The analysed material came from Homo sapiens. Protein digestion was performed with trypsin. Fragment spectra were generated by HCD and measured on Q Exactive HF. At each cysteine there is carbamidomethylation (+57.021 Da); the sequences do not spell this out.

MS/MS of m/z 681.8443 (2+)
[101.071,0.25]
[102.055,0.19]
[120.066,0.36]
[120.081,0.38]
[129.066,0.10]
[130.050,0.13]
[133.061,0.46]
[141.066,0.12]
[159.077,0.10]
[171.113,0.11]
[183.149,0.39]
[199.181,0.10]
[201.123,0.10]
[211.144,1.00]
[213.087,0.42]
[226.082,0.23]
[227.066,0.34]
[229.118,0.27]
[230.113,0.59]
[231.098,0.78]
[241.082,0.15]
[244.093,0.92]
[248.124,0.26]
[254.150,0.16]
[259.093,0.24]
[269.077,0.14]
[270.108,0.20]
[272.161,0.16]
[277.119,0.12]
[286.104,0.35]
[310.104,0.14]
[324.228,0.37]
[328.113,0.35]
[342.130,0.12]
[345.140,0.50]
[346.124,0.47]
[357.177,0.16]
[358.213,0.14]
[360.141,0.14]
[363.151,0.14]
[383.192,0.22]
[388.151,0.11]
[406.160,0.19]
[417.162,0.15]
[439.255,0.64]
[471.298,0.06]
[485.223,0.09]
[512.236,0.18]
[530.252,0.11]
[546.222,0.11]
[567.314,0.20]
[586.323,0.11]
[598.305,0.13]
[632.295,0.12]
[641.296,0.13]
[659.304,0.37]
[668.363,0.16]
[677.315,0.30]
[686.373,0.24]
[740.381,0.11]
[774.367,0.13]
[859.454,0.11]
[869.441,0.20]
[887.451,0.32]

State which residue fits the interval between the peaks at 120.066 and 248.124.
That is a gap of 128.058, so it matches glutamine (Q) (residue mass 128.059).

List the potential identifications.
  LGTEEFPLIDQT 99%

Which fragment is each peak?
101.071 = imm. Q, 102.055 = y1-H2O, 120.066 = y1, 120.081 = imm. F, 171.113 = b2, 230.113 = y2-H2O, 231.098 = y2-NH3, 248.124 = y2, 254.150 = b3-H2O, 272.161 = b3, 324.228 = internal PLI, 342.130 = internal TEE-H2O, 345.140 = y3-H2O, 346.124 = y3-NH3, 357.177 = internal IDQ, 358.213 = internal FPL, 360.141 = internal TEE, 363.151 = y3, 383.192 = b4-H2O, 388.151 = internal EEF-H2O, 406.160 = internal EEF, 417.162 = internal GTEE, 439.255 = internal PLID, 471.298 = internal FPLI, 512.236 = b5-H2O, 567.314 = internal PLIDQ, 659.304 = b6-H2O, 668.363 = y6-H2O, 677.315 = b6, 686.373 = y6, 774.367 = b7, 859.454 = a8, 869.441 = b8-H2O, 887.451 = b8

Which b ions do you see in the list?
b2, b3, b6, b7 and b8.

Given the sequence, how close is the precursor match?
The computed m/z is 681.8430; the error is therefore +1.9 ppm.

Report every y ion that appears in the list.
y1, y2, y3 and y6.